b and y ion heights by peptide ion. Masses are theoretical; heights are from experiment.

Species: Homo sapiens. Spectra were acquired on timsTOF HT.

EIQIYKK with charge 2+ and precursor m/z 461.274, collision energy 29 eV
243.134 (I=37) <b2>
275.208 (I=17) <y2>
371.193 (I=16) <b3>
438.271 (I=100) <y3>
484.277 (I=15) <b4>
551.355 (I=85) <y4>
647.340 (I=11) <b5>
679.414 (I=98) <y5>
775.435 (I=33) <b6>
792.498 (I=19) <y6>

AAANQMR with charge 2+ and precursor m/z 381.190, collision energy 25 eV
306.159 (I=19) <y2>
434.218 (I=33) <y3>
548.261 (I=40) <y4>
619.298 (I=100) <y5>
690.335 (I=49) <y6>

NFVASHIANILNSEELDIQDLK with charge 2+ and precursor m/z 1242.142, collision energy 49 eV
503.282 (I=71) <y4>
616.366 (I=90) <y5>
656.315 (I=43) <b6>
731.393 (I=85) <y6>
769.399 (I=77) <b7>
840.436 (I=72) <b8>
844.477 (I=54) <y7>
954.479 (I=61) <b9>
973.520 (I=85) <y8>
1067.563 (I=100) <b10>
1180.647 (I=82) <b11>
1189.595 (I=72) <y10>
1303.638 (I=54) <y11>

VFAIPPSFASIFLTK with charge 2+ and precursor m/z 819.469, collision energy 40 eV
247.144 (I=34) <b2>
248.160 (I=1) <y2>
318.181 (I=85) <b3>
361.245 (I=3) <y3>
431.265 (I=15) <b4>
508.313 (I=5) <y4>
528.318 (I=2) <b5>
621.397 (I=1) <y5>
625.371 (I=1) <b6>
708.429 (I=4) <y6>
712.403 (I=1) <b7>
779.466 (I=2) <y7>
859.471 (I=1) <b8>
926.535 (I=4) <y8>
930.508 (I=1) <b9>
1013.567 (I=4) <y9>
1017.540 (I=1) <b10>
1110.619 (I=14) <y10>
1130.625 (I=1) <b11>
1207.672 (I=100) <y11>
1277.693 (I=1) <b12>
1320.756 (I=1) <y12>
1391.793 (I=2) <y13>
1538.862 (I=1) <y14>

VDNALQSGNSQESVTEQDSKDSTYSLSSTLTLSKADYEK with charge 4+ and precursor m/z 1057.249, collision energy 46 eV
313.145 (I=32) <y5^2>
329.146 (I=17) <b3>
400.183 (I=34) <b4>
439.219 (I=25) <y3>
513.267 (I=100) <b5>
527.774 (I=58) <y9^2>
554.246 (I=18) <y4>
584.316 (I=25) <y10^2>
641.325 (I=40) <b6>
721.872 (I=45) <y13^2>
728.357 (I=35) <b7>
785.379 (I=31) <b8>
840.410 (I=26) <y7>
899.422 (I=70) <b9>
953.494 (I=37) <y8>
986.454 (I=18) <b10>
1054.542 (I=19) <y9>
1055.015 (I=83) <y19^2>
1059.483 (I=30) <b20^2>
1162.579 (I=40) <y21^2>
1167.626 (I=36) <y10>
1211.036 (I=81) <b23^2>
1268.673 (I=26) <y11>
1284.122 (I=22) <y23^2>
1292.568 (I=19) <b24^2>
1348.643 (I=31) <y24^2>
1355.705 (I=23) <y12>
1442.737 (I=18) <y13>
1492.217 (I=46) <y27^2>
1642.853 (I=21) <y15>

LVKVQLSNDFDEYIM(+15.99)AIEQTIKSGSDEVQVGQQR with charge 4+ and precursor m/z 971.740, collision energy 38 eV
384.753 (I=56) <b7^2>
472.251 (I=53) <y8^2>
488.258 (I=23) <y4>
587.326 (I=60) <y5>
630.335 (I=52) <b11^2>
709.355 (I=63) <y13^2>
715.385 (I=69) <y6>
768.498 (I=61) <b7>
816.421 (I=33) <y15^2>
880.450 (I=72) <y16^2>
944.972 (I=90) <y17^2>
997.568 (I=20) <b9>
1037.032 (I=100) <y19^2>
1063.030 (I=45) <b18^2>
1110.550 (I=40) <y20^2>
1145.555 (I=32) <y10>
1167.092 (I=22) <y21^2>
1177.583 (I=31) <b20^2>
1248.624 (I=47) <y22^2>
1370.199 (I=78) <b24^2>
1370.658 (I=46) <y24^2>
1388.706 (I=21) <b12>

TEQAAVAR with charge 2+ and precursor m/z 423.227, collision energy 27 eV
231.098 (I=43) <b2>
345.224 (I=32) <y3>
416.262 (I=39) <y4>
487.299 (I=100) <y5>
615.357 (I=86) <y6>
744.400 (I=21) <y7>